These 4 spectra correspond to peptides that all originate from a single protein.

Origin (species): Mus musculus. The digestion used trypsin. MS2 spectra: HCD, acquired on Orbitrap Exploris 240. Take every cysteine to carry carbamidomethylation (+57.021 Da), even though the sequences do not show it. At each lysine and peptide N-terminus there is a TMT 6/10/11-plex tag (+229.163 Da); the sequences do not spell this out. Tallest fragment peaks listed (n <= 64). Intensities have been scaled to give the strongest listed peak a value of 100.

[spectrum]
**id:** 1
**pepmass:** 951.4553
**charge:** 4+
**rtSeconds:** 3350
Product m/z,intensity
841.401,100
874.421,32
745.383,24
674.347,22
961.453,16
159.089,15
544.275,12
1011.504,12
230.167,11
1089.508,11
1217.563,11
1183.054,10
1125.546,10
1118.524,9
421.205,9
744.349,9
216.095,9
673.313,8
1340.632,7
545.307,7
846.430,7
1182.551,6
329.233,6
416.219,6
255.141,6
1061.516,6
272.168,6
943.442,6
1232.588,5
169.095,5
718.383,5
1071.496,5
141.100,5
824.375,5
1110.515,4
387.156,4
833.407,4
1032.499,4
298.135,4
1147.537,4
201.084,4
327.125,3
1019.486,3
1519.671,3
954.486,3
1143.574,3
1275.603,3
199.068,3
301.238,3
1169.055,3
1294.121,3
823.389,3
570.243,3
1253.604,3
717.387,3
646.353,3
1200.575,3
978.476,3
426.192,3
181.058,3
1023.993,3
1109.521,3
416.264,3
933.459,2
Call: VSEEAESQQWDTSKGDQVSQNGLPAEQGSPR, confident
Marked peaks:
141.100: internal PA-CO
159.089: imm W
169.095: internal PA
201.084: internal EA
216.095: internal SQ
230.167: cleaved tag
255.141: y2-NH3
272.168: y2
298.135: internal PAE
301.238: a1
329.233: b1
387.156: internal SQNG
416.219: y4
416.264: b2
421.205: y8^2
426.192: internal PAEQ
544.275: y5
545.307: b3
570.243: internal PAEQGS
646.353: a4
673.313: y6
674.347: b4
717.387: a5
744.349: y7
745.383: b5
823.389: y8-H2O
824.375: y8-NH3
841.401: y8
846.430: a6
874.421: b6
933.459: a7
943.442: b7-H2O
954.486: y9
961.453: b7
1011.504: y10
1023.993: b14-NH3^2
1032.499: b14^2
1061.516: a8
1071.496: b8-H2O
1089.508: b8
1109.521: b16-H2O^2
1118.524: b16^2
1125.546: y11
1182.551: b17^2
1183.054: b17^2+i
1200.575: y21^2
1217.563: b9
1253.604: y12
1275.603: b19^2
1340.632: y13

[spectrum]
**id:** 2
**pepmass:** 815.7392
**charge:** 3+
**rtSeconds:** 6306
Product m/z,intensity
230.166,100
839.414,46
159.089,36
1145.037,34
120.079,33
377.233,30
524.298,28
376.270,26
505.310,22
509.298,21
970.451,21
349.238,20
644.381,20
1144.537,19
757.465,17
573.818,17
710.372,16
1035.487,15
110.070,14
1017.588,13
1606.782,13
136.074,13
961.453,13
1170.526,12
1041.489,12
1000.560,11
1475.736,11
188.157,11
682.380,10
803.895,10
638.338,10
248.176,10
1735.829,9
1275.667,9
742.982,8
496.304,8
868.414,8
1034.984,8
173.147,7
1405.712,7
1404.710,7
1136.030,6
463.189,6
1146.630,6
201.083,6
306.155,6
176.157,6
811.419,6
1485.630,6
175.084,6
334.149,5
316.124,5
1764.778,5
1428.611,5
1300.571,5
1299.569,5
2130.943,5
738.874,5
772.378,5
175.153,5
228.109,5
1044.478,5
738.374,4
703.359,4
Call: FFWEMAEEEGWIREK, confident
Marked peaks:
120.079: imm F
159.089: imm W
201.083: internal AE
230.166: cleaved tag
306.155: internal FW-CO
316.124: internal WE
334.149: internal FW
349.238: a1
376.270: y1
377.233: b1
463.189: internal FWE
496.304: a2
505.310: y2
509.298: y6^2
524.298: b2
573.818: y7^2
638.338: y8^2
644.381: y3-NH3
682.380: a3
710.372: b3
738.374: y10^2
738.874: y10^2+i
757.465: y4-NH3
803.895: y11^2
811.419: a4
839.414: b4
868.414: y12^2
961.453: y13^2
970.451: b5
1000.560: y6-NH3
1017.588: y6
1034.984: y14^2
1035.487: y14^2+i
1041.489: b6
1146.630: y7
1170.526: b7
1275.667: y8
1299.569: b8
1300.571: b8+i
1404.710: y9
1405.712: y9+i
1428.611: b9
1475.736: y10
1485.630: b10
1606.782: y11
1735.829: y12

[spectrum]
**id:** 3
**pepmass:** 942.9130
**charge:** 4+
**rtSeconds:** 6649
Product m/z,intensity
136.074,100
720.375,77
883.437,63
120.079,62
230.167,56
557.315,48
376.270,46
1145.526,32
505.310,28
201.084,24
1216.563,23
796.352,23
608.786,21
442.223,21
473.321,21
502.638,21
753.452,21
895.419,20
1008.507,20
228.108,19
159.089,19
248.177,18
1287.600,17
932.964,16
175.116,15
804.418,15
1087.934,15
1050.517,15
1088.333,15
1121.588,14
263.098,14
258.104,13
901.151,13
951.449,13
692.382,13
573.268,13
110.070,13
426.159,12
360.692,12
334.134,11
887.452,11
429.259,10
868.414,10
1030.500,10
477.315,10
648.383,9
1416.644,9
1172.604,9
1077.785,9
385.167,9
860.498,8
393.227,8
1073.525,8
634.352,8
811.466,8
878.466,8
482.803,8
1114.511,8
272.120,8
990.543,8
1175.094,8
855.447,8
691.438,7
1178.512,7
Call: AQQYYFDAAEAEAWMSEQELYM(ox)M(ox)SEEK, fairly confident
Marked peaks:
120.079: imm F
136.074: imm Y
159.089: imm W
201.084: internal AE
230.167: cleaved tag
258.104: internal EQ
263.098: internal FD
272.120: internal AAE
334.134: internal FDA
376.270: y1
426.159: internal YFD
429.259: b2
505.310: y2
557.315: b3
634.352: y3
692.382: a4
720.375: b4
804.418: y5-CH4SO
855.447: a5
868.414: y5
883.437: b5
951.449: y6-CH4SO
1030.500: b6
1114.511: y7-CH4SO
1145.526: b7
1178.512: y7
1216.563: b8
1287.600: b9
1416.644: b10

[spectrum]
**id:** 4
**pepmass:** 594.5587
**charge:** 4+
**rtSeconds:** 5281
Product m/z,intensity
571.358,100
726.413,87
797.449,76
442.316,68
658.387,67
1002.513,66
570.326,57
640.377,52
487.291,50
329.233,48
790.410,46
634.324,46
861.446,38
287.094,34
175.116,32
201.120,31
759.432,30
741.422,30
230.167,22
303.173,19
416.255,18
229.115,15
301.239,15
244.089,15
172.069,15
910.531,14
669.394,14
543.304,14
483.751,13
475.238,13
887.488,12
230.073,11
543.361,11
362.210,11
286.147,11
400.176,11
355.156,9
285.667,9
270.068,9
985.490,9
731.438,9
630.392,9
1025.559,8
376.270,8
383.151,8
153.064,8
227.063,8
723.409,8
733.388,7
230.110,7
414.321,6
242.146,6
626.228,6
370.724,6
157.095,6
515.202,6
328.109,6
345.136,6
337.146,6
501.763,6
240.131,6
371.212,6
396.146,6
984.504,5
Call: VIESTQDLGNDLAGVM(ox)ALQR, confident
Marked peaks:
157.095: internal GV
172.069: internal GN
175.116: y1
201.120: internal DL-CO
229.115: internal DL
230.073: internal ND
230.110: internal TQ
230.167: cleaved tag
242.146: internal LQ
244.089: internal QD
286.147: y2-NH3
287.094: internal GND
301.239: a1
303.173: y2
329.233: b1
345.136: internal TQD
400.176: internal DLGN
414.321: a2
416.255: y3
442.316: b2
487.291: y4
543.361: a3
570.326: y5-CH4SO
571.358: b3
630.392: a4
634.324: y5
640.377: b4-H2O
658.387: b4
669.394: y6-CH4SO
726.413: y7-CH4SO
731.438: a5
733.388: y6
741.422: b5-H2O
759.432: b5
790.410: y7
797.449: y8-CH4SO
861.446: y8
887.488: b6
910.531: y9-CH4SO
984.504: b7-H2O
985.490: b7-NH3
1002.513: b7
1025.559: y10-CH4SO

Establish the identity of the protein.
Spectrin beta chain, non-erythrocytic 1 (Sptbn1, Q62261).